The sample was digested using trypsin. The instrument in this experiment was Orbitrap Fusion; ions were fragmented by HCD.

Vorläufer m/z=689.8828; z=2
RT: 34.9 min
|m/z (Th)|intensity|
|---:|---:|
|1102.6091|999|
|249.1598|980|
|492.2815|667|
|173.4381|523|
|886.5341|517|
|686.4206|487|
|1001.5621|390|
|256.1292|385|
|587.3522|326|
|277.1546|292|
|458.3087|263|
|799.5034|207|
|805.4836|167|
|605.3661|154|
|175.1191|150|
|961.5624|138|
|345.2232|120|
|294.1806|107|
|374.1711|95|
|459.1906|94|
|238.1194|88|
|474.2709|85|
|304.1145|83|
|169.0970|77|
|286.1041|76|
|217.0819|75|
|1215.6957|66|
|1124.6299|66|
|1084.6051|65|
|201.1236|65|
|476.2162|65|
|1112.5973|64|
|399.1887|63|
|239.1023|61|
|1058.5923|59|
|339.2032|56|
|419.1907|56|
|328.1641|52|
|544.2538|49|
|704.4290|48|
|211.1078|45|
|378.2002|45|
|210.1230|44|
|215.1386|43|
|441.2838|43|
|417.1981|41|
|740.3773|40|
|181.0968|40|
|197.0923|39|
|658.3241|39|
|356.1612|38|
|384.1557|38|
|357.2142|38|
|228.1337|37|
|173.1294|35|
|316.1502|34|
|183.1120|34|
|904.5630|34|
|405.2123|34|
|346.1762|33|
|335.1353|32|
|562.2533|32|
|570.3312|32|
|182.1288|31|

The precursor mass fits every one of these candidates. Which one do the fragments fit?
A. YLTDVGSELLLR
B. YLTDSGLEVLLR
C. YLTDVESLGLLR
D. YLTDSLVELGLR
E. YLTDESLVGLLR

Option D: YLTDSLVELGLR.

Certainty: confident, 99%
Fragment ions:
  173.1294 int. SL-CO
  175.1191 y1
  183.1120 int. SL-H2O
  201.1236 int. SL
  215.1386 int. LT
  217.0819 int. TD
  249.1598 a2
  277.1546 b2
  286.1041 int. TDS-H2O
  304.1145 int. TDS
  316.1502 int. DSL
  345.2232 y3
  378.2002 b3
  417.1981 int. LTDS
  441.2838 y4-NH3
  458.3087 y4
  492.2815 y9-H2O^2
  562.2533 b5-H2O
  587.3522 y5
  686.4206 y6
  799.5034 y7
  886.5341 y8
  1001.5621 y9
  1084.6051 y10-H2O
  1102.6091 y10
  1215.6957 y11